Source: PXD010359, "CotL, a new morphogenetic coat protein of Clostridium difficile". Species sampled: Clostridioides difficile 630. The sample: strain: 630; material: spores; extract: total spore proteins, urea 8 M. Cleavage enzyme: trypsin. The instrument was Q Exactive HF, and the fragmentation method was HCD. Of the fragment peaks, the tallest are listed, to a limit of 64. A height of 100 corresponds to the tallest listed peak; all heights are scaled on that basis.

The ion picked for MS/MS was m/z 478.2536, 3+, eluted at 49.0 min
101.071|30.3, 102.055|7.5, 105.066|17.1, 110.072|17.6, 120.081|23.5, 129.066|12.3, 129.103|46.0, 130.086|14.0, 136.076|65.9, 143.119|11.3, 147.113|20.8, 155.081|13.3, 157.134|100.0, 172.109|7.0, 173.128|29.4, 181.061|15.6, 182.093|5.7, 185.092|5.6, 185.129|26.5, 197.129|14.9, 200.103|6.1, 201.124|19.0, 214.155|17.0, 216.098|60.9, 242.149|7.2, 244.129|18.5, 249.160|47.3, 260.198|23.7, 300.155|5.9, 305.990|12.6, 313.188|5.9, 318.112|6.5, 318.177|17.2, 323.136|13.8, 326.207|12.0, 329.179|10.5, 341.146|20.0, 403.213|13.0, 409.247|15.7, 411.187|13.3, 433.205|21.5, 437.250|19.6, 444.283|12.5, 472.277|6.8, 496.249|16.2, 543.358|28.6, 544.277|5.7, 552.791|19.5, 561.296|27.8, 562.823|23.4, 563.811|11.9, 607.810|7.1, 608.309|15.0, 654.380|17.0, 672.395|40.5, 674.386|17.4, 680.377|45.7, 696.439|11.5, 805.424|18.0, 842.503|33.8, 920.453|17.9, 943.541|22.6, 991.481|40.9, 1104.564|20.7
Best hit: LSQIADMIKDGNK (99%)
Formula: C60H105N17O21S
Calculated mass: 1431.7392 Da
Share of listed intensity explained: 35%
Bonds covered: 10 of 12
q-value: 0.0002
Organism: Clostridioides difficile
Neutral mass: 1431.739 Da
Residues whose order the peaks leave open: L1-S2, G11-N12
Peak identities: 101.071 (imm(Q)); 129.103 (y1-H2O); 130.086 (y1-NH3); 147.113 (y1); 173.128 (a2); 201.124 (b2); 244.129 (y2-NH3); 300.155 (internal IAD); 313.188 (internal QIA); 318.112 (internal ADM); 318.177 (y3); 329.179 (b3); 403.213 (y7++); 433.205 (y4); 496.249 (y9++); 544.277 (y5-NH3); 552.791 (y10++); 561.296 (y5); 607.810 (y11-H2O++); 608.309 (y11-NH3++); 674.386 (y6); 805.424 (y7); 920.453 (y8); 991.481 (y9); 1104.564 (y10)